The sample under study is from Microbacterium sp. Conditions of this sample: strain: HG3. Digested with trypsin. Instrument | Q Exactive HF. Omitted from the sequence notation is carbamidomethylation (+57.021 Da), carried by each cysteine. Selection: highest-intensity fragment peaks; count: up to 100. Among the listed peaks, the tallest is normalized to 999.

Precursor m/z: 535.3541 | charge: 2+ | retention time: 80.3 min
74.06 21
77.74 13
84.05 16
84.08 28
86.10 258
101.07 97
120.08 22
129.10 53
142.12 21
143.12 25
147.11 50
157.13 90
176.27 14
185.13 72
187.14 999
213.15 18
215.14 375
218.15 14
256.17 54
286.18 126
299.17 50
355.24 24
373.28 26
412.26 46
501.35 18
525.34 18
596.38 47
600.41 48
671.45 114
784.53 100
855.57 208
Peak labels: {"74.06": "a1", "84.05": "immonium Q-NH3", "84.08": "immonium K-NH3", "86.10": "immonium L/I", "101.07": "immonium Q", "129.10": "y1-H2O", "147.11": "y1", "157.13": "internal LA-CO", "185.13": "internal LA", "187.14": "a2", "215.14": "b2", "256.17": "internal ALA", "286.18": "b3", "299.17": "internal AVQ", "355.24": "internal QLL", "373.28": "y3", "412.26": "internal LAVQ", "501.35": "y4", "600.41": "y5", "671.45": "y6", "784.53": "y7", "855.57": "y8"}
Candidates, best first:
#1 TLALAVQLLK	secure, 99%
PTMs: none; Molecular formula: C50H92N12O13; Precursor error: +2.8 ppm